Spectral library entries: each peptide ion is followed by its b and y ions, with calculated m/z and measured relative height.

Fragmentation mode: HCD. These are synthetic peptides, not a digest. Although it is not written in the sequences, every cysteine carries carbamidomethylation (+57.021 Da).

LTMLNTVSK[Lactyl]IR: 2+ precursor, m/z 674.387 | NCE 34
175.119	30	y1
215.139	30	b2
288.203	10	y2
346.180	12	b3
459.264	4	b4
488.319	7	y3
573.307	2	b5
575.351	51	y4
674.354	10	b6
674.420	38	y5
775.467	41	y6
889.510	100	y7
1002.594	50	y8
1133.635	37	y9
1234.682	8	y10

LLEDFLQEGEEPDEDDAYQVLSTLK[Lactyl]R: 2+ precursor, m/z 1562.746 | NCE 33
175.119	31	y1
227.175	26	b2
356.218	18	b3
375.235	20	y2
471.245	17	b4
589.367	36	y4
618.313	35	b5
676.399	100	y5
731.397	19	b6
789.483	77	y6
888.551	35	y7
988.499	13	b8
1016.610	49	y8
1179.673	21	y9
1250.710	26	y10
1365.737	19	y11
1821.886	28	y15

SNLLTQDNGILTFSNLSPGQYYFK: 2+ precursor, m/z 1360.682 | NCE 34
202.082	85	b2
294.181	21	y2
315.166	100	b3
428.250	23	b4
902.441	99	y7
943.448	24	b9

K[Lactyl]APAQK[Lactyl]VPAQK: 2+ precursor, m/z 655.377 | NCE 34
147.113	8	y1
272.160	22	b2
275.171	6	y2
346.208	5	y3
369.213	5	b3
435.756	4	y7^2
440.250	2	b4
443.261	100	y4
471.274	1	y8^2
519.801	48	y9^2
542.330	17	y5
555.319	3	y10^2
568.309	2	b5
742.446	15	y6
768.425	2	b6
867.493	4	b7
870.504	13	y7
941.541	15	y8
1038.594	62	y9
1109.631	4	y10

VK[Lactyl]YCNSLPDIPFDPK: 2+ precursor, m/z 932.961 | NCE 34
147.113	11	y1
244.166	96	y2
300.192	77	b2
359.193	9	y3
463.255	18	b3
506.261	4	y4
603.314	100	y5
716.398	25	y6
928.477	51	y8
1041.562	8	y9
1128.594	6	y10
1242.636	5	y11

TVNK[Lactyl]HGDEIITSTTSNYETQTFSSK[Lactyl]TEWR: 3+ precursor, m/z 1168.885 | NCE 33
175.119	100	y1
201.123	8	b2
361.198	62	y2
591.289	31	y4
652.341	21	b5
791.405	30	y5
824.390	25	b7
878.437	33	y6
953.432	62	b8
965.469	93	y7
1066.516	80	b9
1112.537	68	y8
1179.600	52	b10
1213.585	64	y9
1280.648	17	b11
1341.643	24	y10
1442.691	50	y11
1571.734	31	y12

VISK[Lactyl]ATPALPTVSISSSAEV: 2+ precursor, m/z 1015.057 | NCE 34
118.086	5	y1
213.160	28	b2
247.129	10	y2
300.192	9	b3
318.166	6	y3
500.308	20	b4
571.345	33	b5
576.337	6	b11^2
579.262	7	y6
672.393	42	b6
769.445	7	b7
840.483	42	b8
953.567	100	b9
1076.547	25	y11
1357.721	6	y14
1458.769	6	y15

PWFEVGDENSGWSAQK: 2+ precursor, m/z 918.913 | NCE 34
147.113	19	y1
275.171	8	y2
284.139	100	b2
346.208	11	y3
431.208	23	b3
433.241	25	y4
560.250	34	b4
561.247	6	y10^2
619.320	6	y5
659.319	6	b5
676.341	13	y6
763.373	13	y7
877.416	10	y8
1006.459	10	y9
1074.453	4	b9
1121.486	9	y10
1161.485	7	b10
1178.507	48	y11
1277.576	25	y12
1406.618	13	y13
1553.687	22	y14

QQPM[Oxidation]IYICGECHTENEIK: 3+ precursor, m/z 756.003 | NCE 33
147.113	100	y1
257.124	92	b2
260.197	89	y2
389.239	14	y3
435.719	11	y7^2
503.282	40	y4
608.767	9	y10^2
632.325	29	y5
733.373	63	y6
870.432	50	y7
1030.462	40	y8
1216.526	22	y10

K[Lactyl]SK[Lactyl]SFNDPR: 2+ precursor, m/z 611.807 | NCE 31
175.119	11	y1
251.124	1	y4^2
272.172	100	y2
288.155	7	b2
387.199	1	y3
418.711	1	b6^2
476.225	1	b7^2
488.271	8	b3
501.242	3	y4
575.304	4	b4
648.310	4	y5
722.372	1	b5
735.342	12	y6
836.415	1	b6
935.458	10	y7
951.442	3	b7
1022.490	9	y8

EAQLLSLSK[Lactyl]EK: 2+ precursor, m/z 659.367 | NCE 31
147.113	22	y1
201.087	12	b2
276.155	7	y2
329.146	55	b3
438.755	1	y7^2
442.230	26	b4
476.271	18	y3
495.298	1	y8^2
555.314	8	b5
563.304	41	y4
586.314	1	b10^2
594.845	1	y10^2
676.388	25	y5
755.430	3	b7
763.420	100	y6
876.504	75	y7
989.588	41	y8
1117.646	8	y9

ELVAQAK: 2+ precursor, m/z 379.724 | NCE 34
147.113	30	y1
209.126	3	y4^2
218.150	27	y2
243.134	24	b2
342.202	5	b3
413.239	5	b4
417.246	33	y4
516.314	100	y5